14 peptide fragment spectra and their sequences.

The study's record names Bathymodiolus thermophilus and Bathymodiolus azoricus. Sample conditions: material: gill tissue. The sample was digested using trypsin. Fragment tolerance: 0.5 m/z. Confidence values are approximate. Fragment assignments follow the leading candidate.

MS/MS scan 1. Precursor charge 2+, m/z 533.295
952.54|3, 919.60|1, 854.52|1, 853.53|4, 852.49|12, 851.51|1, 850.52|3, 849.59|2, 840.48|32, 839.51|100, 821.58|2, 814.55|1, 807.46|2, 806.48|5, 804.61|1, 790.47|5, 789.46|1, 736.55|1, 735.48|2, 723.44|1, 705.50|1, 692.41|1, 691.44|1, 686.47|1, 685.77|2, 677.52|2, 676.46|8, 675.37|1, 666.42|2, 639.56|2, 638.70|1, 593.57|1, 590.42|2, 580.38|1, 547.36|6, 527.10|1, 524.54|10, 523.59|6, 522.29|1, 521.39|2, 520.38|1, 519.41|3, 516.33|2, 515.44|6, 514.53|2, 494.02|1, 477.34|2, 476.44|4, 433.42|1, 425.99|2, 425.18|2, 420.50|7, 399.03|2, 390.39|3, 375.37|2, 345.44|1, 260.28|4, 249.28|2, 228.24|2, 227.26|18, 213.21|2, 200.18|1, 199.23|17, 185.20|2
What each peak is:
ion	m/z
y7	839.51
y7 13C	840.48
b2	227.26
a2	199.23
precursor-H2O++	524.54
y6	676.46
y7++	420.50
y5	547.36
b7	806.48
y2	260.28
y4	476.44
b4	519.41
b3	390.39
y8	952.54
y6 13C	677.52
y3	375.37
b7 13C	807.46
b4 13C	520.38
Best match: IIYEATDLK, probability 99%
Molecular formula: C49H80N10O16

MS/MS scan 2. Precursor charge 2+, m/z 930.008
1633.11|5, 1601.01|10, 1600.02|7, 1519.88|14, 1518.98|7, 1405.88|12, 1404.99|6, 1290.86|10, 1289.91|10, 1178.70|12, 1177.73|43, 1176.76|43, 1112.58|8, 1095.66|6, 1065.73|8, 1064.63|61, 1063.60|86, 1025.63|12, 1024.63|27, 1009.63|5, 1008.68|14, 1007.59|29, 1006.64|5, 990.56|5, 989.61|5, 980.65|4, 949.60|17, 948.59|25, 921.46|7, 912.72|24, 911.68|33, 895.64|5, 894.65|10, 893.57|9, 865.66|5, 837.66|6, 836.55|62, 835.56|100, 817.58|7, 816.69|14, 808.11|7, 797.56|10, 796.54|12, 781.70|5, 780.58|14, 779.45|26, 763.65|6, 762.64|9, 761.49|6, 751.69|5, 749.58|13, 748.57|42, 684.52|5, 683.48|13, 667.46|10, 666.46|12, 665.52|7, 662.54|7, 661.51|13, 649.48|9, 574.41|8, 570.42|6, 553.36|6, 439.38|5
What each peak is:
ion	m/z
y8	835.56
y10	1063.60
y8 13C	836.55
y10 13C	1064.63
y11	1176.76
y7	748.57
b8	911.68
b9-NH3	1007.59
b9	1024.63
b7-NH3	779.45
y9	948.59
b8 13C	912.72
y9 13C	949.60
b7-NH3 13C	780.58
b9-NH3 13C	1008.68
y15++	816.69
y6	661.51
b6	683.48
y7 13C	749.58
b7	796.54
b9 13C	1025.63
b6-NH3	666.46
y12	1289.91
y12 13C	1290.86
b8-NH3	894.65
b8-H2O	893.57
y5	574.41
b15	1600.02
y14	1518.98
y6 13C	662.54
b6-H2O	665.52
b5-NH3	553.36
y13	1404.99
b5	570.42
b9-H2O	1006.64
b6 13C	684.52
b8-NH3 13C	895.64
Best match: LNLNDLLDISSSTNVLK, probability 99%
Molecular formula: C80H139N21O29

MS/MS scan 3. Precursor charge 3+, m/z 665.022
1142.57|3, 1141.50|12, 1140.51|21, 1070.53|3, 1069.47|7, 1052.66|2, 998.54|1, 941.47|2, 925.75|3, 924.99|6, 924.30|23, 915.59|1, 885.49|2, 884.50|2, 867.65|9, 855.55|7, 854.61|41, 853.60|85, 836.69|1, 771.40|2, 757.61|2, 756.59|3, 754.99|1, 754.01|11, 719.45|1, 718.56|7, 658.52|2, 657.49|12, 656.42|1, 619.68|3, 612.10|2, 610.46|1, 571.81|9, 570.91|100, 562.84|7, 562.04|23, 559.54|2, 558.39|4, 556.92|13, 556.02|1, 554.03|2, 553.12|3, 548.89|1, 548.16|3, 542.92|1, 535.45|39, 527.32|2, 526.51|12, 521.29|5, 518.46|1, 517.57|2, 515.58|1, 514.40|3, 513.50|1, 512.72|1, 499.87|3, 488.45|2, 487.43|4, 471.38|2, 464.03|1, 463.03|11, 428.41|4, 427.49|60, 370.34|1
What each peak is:
ion	m/z
b12++	570.91
y8	853.60
y8++	427.49
y8 13C	854.61
b11++	535.45
b12-H2O++	562.04
b19++	924.30
b12	1140.51
y6	657.49
b12 13C	1141.50
b11-H2O++ or y11++	526.51
y9++	463.03
b16++	754.01
b18++	867.65
b15++	718.56
b11	1069.47
y5	558.39
y4	487.43
y7	756.59
b11 13C	1070.53
b10++	499.87
y13++	612.10
b9	941.47
y6 13C	658.52
b8	884.50
y7 13C	757.61
y11	1052.66
y5 13C	559.54
b8 13C	885.49
y4 13C	488.45
Best match: DDFGHAQLGGAAPVVANLIK, probability 99%
Molecular formula: C89H141N25O27

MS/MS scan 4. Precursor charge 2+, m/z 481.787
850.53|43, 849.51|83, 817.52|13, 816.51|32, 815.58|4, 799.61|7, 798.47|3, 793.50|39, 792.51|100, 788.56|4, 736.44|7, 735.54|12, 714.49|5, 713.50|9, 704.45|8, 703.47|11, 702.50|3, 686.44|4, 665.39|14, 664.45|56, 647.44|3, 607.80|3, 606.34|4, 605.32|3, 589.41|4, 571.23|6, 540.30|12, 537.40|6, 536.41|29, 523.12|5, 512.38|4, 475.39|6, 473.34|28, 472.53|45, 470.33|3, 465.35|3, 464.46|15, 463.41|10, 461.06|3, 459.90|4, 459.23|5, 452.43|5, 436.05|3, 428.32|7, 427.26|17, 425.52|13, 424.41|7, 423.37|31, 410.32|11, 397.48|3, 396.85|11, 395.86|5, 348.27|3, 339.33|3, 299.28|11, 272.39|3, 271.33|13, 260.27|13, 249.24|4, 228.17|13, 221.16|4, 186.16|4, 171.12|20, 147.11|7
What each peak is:
ion	m/z
y7	792.51
y8	849.51
y5	664.45
precursor-H2O++	472.53
y8 13C	850.53
y7 13C	793.50
b8	816.51
y3	423.37
y4	536.41
b2	171.12
b5	427.26
y5 13C	665.39
y2	260.27
b8 13C	817.52
b3	228.17
y8++	425.52
b6	540.30
y6	735.54
b5-NH3	410.32
b4	299.28
b7	703.47
y7++	396.85
y1	147.11
y3 13C	424.41
b5 13C	428.32
y4 13C	537.40
b7-NH3	686.44
a6	512.38
b8-H2O	798.47
y5-NH3	647.44
Best match: LGGAQIYLK, probability 99%
Molecular formula: C45H75N11O12

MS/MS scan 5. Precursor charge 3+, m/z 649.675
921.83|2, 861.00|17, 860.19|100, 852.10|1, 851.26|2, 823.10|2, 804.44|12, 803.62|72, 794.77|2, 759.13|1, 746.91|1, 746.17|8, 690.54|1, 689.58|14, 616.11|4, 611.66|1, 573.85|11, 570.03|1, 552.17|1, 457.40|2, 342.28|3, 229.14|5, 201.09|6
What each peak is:
ion	m/z
y7 or y14++	860.19
y13++	803.62
y11++	689.58
y14+++	573.85
y12++	746.17
a2	201.09
b2	229.14
y10++	616.11
b3	342.28
Best match: DLIDLFQQNLDLDKEK, probability 99%
Molecular formula: C86H139N21O30

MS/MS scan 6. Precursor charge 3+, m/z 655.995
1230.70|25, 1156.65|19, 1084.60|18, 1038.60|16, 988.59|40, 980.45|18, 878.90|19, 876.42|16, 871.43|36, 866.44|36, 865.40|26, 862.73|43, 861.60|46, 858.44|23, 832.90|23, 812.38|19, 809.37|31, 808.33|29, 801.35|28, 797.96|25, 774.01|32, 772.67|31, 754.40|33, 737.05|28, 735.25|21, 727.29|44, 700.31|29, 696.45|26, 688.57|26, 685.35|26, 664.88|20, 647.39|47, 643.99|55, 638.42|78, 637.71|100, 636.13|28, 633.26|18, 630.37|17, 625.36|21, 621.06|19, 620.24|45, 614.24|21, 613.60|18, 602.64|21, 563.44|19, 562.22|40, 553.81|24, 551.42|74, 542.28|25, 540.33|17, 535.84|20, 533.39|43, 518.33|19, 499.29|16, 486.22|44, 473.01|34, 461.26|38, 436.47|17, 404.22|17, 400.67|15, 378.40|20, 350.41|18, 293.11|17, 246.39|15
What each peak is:
ion	m/z
b12++	637.71
b10++	551.42
y6	562.22
b9	988.59
y5	461.26
y8	808.33
b16-H2O++	801.35
y9	865.40
b10-H2O++	542.28
b8-NH3	858.44
y4	404.22
y2	246.39
Best match: STTLANTWIIGDMTGGTAR, probability 90%
Molecular formula: C83H136N24O29S

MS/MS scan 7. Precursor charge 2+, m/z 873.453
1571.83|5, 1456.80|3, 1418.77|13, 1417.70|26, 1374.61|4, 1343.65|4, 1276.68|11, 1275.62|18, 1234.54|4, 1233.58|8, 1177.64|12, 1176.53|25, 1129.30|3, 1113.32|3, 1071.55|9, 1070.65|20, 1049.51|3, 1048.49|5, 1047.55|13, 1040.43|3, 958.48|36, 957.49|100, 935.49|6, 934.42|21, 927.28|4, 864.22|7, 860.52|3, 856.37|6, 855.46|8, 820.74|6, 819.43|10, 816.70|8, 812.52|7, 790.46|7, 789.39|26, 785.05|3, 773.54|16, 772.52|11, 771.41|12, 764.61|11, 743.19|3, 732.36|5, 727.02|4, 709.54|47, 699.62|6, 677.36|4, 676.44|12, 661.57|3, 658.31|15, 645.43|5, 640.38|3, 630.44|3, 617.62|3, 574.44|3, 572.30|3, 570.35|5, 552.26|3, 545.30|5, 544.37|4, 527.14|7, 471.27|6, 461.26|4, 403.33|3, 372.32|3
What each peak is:
ion	m/z
y10	1176.53
y8	934.42
y11	1275.62
y9	1047.55
y14-H2O++	771.41
y10 13C	1177.64
y11 13C	1276.68
y7	819.43
b8	812.52
b5	471.27
y8 13C	935.49
b15	1571.83
y9 13C	1048.49
y5	645.43
b6	570.35
y6	732.36
b13	1343.65
y12	1374.61
b6-H2O	552.26
y3	403.33
b14	1456.80
Best match: VSGQVVEIDSSEIIDR, probability 99%
Molecular formula: C73H124N20O29

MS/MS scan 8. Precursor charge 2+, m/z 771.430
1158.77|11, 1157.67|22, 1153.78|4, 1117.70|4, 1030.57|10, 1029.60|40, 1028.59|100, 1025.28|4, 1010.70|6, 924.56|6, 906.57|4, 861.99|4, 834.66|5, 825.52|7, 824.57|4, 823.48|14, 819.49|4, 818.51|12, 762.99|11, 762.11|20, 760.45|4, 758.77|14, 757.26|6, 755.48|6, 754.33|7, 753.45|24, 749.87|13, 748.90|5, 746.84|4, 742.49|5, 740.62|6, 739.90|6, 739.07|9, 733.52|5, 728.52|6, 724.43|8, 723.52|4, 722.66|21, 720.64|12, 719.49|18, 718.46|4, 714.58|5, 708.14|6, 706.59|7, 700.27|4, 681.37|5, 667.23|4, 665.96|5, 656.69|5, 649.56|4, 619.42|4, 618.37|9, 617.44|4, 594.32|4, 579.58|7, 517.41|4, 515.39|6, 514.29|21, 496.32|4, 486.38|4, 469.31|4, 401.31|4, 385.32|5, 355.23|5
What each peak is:
ion	m/z
y9	1028.59
y9 13C	1029.60
y10	1157.67
b5	514.29
y6	719.49
b8	823.48
y7	818.51
y10 13C	1158.77
y5	618.37
b7	724.43
b9	924.56
b5 13C	515.39
y9-H2O	1010.70
b4	385.32
y7 13C	819.49
b5-H2O	496.32
b8 13C	824.57
b9-H2O	906.57
b11	1153.78
a5	486.38
y4	517.41
y5 13C	619.42
Best match: GDVIEPIVTTQTIR, probability 99%
Molecular formula: C67H116N18O23

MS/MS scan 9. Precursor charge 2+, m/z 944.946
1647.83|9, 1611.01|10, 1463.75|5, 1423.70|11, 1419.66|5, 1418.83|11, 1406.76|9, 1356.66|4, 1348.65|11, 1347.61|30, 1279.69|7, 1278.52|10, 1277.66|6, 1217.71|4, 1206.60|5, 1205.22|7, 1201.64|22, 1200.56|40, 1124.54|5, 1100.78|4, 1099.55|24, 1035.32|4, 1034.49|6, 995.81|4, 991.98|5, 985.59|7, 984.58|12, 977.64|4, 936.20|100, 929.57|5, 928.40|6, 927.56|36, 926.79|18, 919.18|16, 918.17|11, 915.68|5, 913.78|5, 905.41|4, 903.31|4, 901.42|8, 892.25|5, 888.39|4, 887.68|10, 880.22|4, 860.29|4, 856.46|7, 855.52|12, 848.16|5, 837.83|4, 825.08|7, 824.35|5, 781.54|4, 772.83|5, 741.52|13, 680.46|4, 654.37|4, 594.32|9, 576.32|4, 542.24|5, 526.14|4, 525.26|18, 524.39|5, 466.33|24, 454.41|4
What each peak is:
ion	m/z
precursor-H2O++	936.20
y10	1200.56
y11	1347.61
y9	1099.55
y4	466.33
y10 13C	1201.64
b5-NH3	525.26
y6	741.52
y8	984.58
y7	855.52
y12	1418.83
y11 13C	1348.65
b12	1423.70
y5	594.32
y14	1647.83
b12-NH3	1406.76
y7 13C	856.46
y8 13C	985.59
b11-H2O	1277.66
b9	1034.49
b5	542.24
y12 13C	1419.66
b13-NH3	1463.75
b5-H2O	524.39
b8	905.41
b4-NH3	454.41
b5-NH3 13C	526.14
b9 13C	1035.32
y5-H2O	576.32
Best match: QITQAFTDENFQGFSR, probability 99%
Molecular formula: C83H121N23O28

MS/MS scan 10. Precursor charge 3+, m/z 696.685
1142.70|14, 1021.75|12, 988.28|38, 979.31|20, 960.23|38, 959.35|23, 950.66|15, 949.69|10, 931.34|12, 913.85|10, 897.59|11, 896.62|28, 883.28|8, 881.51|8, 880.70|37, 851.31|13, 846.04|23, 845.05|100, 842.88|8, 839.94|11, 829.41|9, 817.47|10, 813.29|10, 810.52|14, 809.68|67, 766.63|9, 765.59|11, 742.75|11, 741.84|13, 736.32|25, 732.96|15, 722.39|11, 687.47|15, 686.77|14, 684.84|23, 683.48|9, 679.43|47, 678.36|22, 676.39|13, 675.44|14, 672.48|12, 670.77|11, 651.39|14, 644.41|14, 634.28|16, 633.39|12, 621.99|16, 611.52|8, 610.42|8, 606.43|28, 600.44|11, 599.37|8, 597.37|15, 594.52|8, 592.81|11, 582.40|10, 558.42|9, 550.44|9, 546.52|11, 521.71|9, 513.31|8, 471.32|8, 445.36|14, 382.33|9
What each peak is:
ion	m/z
y15++	845.05
y14++	809.68
y12++	679.43
y19++	988.28
y16++	880.70
y5	606.43
y11++	621.99
b15++	741.84
b6	471.32
Best match: LGGTAAFIDAEHALDPQYAK, probability 99%
Molecular formula: C94H142N24O30

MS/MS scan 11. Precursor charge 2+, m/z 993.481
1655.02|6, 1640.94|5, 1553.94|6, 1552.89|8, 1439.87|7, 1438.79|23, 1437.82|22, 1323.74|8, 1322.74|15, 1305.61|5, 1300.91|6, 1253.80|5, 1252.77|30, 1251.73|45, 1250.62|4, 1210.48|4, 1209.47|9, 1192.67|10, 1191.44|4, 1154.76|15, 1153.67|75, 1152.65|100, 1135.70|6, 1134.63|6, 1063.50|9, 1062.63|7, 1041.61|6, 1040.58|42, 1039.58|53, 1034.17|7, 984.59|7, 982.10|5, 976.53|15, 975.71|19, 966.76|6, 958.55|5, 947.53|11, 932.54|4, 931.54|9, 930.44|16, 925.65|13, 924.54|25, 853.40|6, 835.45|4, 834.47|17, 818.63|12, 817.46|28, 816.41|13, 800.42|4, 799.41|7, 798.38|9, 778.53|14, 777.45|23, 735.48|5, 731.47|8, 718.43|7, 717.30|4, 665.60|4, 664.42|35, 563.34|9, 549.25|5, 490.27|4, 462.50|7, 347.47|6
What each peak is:
ion	m/z
y10	1152.65
y10 13C	1153.67
y9	1039.58
y11	1251.73
y9 13C	1040.58
y6	664.42
y11 13C	1252.77
b7-NH3	817.46
y8	924.54
y7	777.45
y12 13C	1438.79
y12	1437.82
b7	834.47
b8-NH3	930.44
b11	1322.74
y7 13C	778.53
b7-H2O	816.41
y8 13C	925.65
b7-NH3 13C	818.63
b8	947.53
b10-NH3	1192.67
y5	563.34
b10	1209.47
b8-NH3 13C	931.54
b11 13C	1323.74
y13	1552.89
b6-NH3	718.43
precursor-H2O++	984.59
b9	1062.63
y13 13C	1553.94
y3	347.47
y10-NH3	1135.70
y10-H2O	1134.63
b11-NH3	1305.61
b5	549.25
y6 13C	665.60
b6-H2O	717.30
b7 13C	835.45
b10-H2O	1191.44
b10 13C	1210.48
Best match: MNSTDWVLDFLTTDSLK, probability 99%
Molecular formula: C88H136N20O30S

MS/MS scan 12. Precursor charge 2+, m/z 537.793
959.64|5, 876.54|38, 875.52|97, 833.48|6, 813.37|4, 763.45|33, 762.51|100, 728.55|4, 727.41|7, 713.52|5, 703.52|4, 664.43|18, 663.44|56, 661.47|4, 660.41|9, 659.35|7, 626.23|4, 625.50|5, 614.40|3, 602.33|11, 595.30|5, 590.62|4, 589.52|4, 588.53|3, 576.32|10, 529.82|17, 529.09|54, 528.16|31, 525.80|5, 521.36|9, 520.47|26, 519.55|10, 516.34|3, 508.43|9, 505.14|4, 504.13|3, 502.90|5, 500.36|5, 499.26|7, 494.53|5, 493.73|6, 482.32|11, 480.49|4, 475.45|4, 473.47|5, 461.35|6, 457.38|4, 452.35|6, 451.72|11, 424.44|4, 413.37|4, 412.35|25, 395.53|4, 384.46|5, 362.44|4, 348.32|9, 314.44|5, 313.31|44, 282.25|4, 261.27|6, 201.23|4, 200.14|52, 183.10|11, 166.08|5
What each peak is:
ion	m/z
y7	762.51
y8	875.52
y6	663.44
precursor-H2O++	529.09
b2	200.14
b3	313.31
y8 13C	876.54
y7 13C	763.45
b4	412.35
y6 13C	664.43
b2-NH3	183.10
b5-NH3	482.32
y5	576.32
y3	348.32
b7	727.41
b5	499.26
y2	261.27
y4	461.35
b4 13C	413.37
b7 13C	728.55
b6	614.40
Best match: AQIVSDLSNK, probability 99%
Molecular formula: C45H79N13O17

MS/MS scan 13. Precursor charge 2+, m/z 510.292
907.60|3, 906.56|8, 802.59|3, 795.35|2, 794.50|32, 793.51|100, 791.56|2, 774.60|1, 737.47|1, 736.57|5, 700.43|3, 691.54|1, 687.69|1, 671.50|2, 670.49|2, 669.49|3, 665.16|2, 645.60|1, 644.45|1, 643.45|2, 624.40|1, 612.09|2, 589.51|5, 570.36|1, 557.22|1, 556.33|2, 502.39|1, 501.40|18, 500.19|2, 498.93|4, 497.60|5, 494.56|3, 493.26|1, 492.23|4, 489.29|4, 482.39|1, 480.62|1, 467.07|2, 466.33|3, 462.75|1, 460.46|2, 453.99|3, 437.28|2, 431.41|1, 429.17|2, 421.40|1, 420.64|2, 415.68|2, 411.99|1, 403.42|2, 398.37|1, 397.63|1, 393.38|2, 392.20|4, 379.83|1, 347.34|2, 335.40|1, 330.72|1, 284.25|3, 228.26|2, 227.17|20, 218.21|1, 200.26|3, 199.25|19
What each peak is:
ion	m/z
y7	793.51
y7 13C	794.50
b2	227.17
a2	199.25
precursor-H2O++	501.40
y8	906.56
y5	589.51
y6	736.57
y8++	453.99
y8 13C	907.60
b7	802.59
b3	284.25
a4	403.42
y6 13C	737.47
Best match: ILGFELEAK, probability 99%
Molecular formula: C48H78N10O14

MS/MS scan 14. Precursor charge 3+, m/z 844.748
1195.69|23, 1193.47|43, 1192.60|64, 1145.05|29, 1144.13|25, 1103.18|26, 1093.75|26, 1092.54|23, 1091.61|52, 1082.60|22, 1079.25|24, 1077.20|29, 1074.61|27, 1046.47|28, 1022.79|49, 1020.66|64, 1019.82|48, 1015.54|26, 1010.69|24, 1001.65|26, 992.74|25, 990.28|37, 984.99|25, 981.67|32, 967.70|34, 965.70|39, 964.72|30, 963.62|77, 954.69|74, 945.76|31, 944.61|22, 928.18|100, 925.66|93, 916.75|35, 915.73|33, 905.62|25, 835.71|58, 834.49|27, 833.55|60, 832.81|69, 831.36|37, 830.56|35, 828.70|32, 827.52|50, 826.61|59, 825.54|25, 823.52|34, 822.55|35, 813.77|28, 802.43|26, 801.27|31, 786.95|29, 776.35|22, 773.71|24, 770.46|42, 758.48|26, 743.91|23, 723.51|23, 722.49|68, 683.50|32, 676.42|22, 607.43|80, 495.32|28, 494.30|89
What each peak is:
ion	m/z
y17++	925.66
y4	494.30
y5	607.43
b18++	963.62
y6	770.46
y18++	990.28
b16++	831.36
b7	830.56
b6	683.50
y19++	1046.47
y4 13C	495.32
a10	1074.61
y20++	1103.18
b20++	1093.75
b21++	1144.13
b8	944.61
Best match: VVELLEFNTGGGNSDETYIFTAR, probability 90%
Molecular formula: C112H170N28O39